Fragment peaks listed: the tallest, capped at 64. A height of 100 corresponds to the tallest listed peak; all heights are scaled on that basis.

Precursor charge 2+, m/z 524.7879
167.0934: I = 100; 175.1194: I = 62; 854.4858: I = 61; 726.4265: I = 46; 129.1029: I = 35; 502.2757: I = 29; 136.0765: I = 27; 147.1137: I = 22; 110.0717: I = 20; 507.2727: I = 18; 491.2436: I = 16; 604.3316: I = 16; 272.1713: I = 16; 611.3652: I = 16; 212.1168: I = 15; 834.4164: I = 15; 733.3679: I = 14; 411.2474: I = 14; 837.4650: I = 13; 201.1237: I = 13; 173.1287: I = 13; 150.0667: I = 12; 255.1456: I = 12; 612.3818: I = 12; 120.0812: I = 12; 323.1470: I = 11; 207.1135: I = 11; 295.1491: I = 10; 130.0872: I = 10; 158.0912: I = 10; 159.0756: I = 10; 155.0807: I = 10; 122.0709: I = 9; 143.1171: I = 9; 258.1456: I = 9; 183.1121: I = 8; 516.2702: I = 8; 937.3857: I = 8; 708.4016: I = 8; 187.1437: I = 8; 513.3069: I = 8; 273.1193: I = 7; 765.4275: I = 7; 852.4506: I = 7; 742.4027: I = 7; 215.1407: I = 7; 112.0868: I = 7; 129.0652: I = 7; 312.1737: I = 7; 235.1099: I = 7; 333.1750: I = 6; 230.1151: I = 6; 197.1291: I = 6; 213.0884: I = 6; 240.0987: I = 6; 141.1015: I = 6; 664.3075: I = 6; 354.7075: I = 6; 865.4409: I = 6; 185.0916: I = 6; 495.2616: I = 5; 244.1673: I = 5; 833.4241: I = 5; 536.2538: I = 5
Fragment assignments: [(175.1194, "y1 +R"), (272.1713, "y2 +P"), (513.3069, "y4 +QL"), (612.3818, "y5 +V"), (726.4265, "y6 +N"), (854.4858, "y7 +Q"), (323.1470, "b2 +[+57.0215]-HQ"), (536.2538, "b4 +NV"), (664.3075, "b5 +Q"), (158.0912, "y1-NH3"), (255.1456, "y2-NH3"), (837.4650, "y7-NH3"), (167.0934, "a1"), (295.1491, "a2"), (516.2702, "parent-NH3 2+"), (110.0717, "imm H"), (112.0868, "imm R-NH3")]
Putative IDs:
  [+57.0215]-HQNVQLPR [uncertain]
  H[+57.0215]QNVQLPR [outside chance]
Same sequence; the site is what is uncertain.
From protein: Polypyrimidine tract-binding protein 1 (PTBP1, P26599); Protein positions: 437-444; Precursor neutral mass: 1047.561 Da

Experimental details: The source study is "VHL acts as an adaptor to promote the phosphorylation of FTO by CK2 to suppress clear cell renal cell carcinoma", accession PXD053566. Sample: Homo sapiens. The digesting enzyme was trypsin. MS2 spectra: HCD, acquired on Q Exactive HF.